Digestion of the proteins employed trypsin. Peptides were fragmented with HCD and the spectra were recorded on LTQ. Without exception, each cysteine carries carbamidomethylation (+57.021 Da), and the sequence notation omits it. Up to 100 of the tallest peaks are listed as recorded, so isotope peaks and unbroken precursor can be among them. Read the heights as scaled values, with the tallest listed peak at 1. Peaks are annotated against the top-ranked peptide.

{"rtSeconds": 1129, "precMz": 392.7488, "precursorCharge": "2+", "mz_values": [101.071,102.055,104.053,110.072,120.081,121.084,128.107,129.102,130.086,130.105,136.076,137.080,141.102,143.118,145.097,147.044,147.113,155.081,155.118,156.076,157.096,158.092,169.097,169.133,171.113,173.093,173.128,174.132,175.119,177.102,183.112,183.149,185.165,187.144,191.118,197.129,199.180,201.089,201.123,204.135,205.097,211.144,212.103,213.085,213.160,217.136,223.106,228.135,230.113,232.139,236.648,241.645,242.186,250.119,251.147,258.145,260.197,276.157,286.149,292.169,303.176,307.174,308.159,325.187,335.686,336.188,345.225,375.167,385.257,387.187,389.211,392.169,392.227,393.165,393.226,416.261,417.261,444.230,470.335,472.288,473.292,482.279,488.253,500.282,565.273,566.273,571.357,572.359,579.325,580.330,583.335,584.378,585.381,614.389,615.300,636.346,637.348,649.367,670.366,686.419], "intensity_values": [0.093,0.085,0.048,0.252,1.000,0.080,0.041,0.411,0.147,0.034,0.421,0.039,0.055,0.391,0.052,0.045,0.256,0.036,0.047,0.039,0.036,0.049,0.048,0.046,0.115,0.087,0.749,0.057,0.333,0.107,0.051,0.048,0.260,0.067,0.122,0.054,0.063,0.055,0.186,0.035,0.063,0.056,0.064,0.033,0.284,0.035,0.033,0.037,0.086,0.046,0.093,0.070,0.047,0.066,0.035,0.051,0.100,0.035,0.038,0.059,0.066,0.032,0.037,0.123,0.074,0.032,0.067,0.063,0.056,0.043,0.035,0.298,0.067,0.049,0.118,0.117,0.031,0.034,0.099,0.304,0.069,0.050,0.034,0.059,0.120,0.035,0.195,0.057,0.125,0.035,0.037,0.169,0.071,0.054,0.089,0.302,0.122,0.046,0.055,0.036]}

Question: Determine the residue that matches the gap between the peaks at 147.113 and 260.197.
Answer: The residue mass of leucine or isoleucine (L/I) is 113.084, which matches the gap of 113.084.

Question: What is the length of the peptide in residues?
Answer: Its length is 7 residues.

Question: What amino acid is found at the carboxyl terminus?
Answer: Lysine (K).

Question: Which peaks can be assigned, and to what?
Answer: 129.102 is y1-H2O | 130.086 is y1-NH3 | 130.105 is y1-H2O+i | 147.113 is y1 | 173.128 is a2 | 174.132 is a2+i | 183.112 is b2-H2O | 201.123 is b2 | 242.186 is y2-H2O | 260.197 is y2 | 470.335 is y4 | 584.378 is y5 | 585.381 is y5+i

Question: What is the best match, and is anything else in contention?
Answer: TVNPLLK
ID confidence: 0.95

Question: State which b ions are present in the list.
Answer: b2.

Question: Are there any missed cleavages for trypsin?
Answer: Zero missed sites.